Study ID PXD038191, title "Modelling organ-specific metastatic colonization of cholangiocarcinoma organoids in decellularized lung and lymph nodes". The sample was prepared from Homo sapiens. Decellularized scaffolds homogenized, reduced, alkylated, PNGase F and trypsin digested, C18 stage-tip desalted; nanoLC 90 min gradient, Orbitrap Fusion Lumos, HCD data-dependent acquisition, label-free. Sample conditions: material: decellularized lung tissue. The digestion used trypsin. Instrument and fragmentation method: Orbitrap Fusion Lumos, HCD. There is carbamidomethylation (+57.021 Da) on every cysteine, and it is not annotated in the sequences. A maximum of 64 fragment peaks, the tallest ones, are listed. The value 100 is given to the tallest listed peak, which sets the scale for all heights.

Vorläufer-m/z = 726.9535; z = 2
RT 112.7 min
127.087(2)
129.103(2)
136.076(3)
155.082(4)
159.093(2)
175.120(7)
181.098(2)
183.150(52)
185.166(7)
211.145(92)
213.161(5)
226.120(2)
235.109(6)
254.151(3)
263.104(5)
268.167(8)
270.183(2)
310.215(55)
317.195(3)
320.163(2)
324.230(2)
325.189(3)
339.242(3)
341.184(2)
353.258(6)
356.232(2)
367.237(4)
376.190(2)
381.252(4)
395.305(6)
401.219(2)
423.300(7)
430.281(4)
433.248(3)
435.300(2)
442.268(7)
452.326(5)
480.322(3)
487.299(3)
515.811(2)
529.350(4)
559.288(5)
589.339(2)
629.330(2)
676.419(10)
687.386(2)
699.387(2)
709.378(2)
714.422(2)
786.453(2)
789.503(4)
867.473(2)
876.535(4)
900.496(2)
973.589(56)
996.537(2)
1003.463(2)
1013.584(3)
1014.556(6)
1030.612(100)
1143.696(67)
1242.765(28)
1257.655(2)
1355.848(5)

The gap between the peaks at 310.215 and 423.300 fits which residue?
The observed gap, 113.085, agrees with the residue mass of leucine or isoleucine (L/I), 113.084.

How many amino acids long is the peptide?
It contains 14 residues.

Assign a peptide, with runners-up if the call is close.
  PLVLGPSLFVLAAR: secure

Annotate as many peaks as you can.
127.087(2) [internal GP-CO]
129.103(2) [unknown]
136.076(3) [unknown]
155.082(4) [internal GP]
159.093(2) [unknown]
175.120(7) [y1]
181.098(2) [unknown]
183.150(52) [a2]
185.166(7) [internal LV-CO]
211.145(92) [b2]
213.161(5) [internal LV]
226.120(2) [unknown]
235.109(6) [unknown]
254.151(3) [unknown]
263.104(5) [unknown]
268.167(8) [internal LGP]
270.183(2) [internal VLG]
310.215(55) [b3]
317.195(3) [y3]
320.163(2) [unknown]
324.230(2) [unknown]
325.189(3) [unknown]
339.242(3) [unknown]
341.184(2) [unknown]
353.258(6) [unknown]
356.232(2) [unknown]
367.237(4) [internal VLGP]
376.190(2) [unknown]
381.252(4) [unknown]
395.305(6) [a4]
401.219(2) [unknown]
423.300(7) [b4]
430.281(4) [y4]
433.248(3) [unknown]
435.300(2) [unknown]
442.268(7) [unknown]
452.326(5) [a5]
480.322(3) [b5]
487.299(3) [y9^2]
515.811(2) [y10^2]
529.350(4) [y5]
559.288(5) [unknown]
589.339(2) [unknown]
629.330(2) [unknown]
676.419(10) [y6]
687.386(2) [unknown]
699.387(2) [unknown]
709.378(2) [unknown]
714.422(2) [unknown]
786.453(2) [unknown]
789.503(4) [y7]
867.473(2) [unknown]
876.535(4) [y8]
900.496(2) [unknown]
973.589(56) [y9]
996.537(2) [unknown]
1003.463(2) [unknown]
1013.584(3) [y10-NH3]
1014.556(6) [unknown]
1030.612(100) [y10]
1143.696(67) [y11]
1242.765(28) [y12]
1257.655(2) [unknown]
1355.848(5) [y13]

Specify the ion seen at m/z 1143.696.
Peak at m/z 1143.696, assigned y11: the last 11 residues (LGPSLFVLAAR), charge 1+.

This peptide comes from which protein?
Leucine-rich repeat LGI family member 4 (LGI4, Q8N135), residues 273 to 286.

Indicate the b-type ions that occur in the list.
b2, b3, b4 and b5.

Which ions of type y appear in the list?
y1, y3, y4, y5, y6, y7, y8, y9, y10, y11, y12 and y13.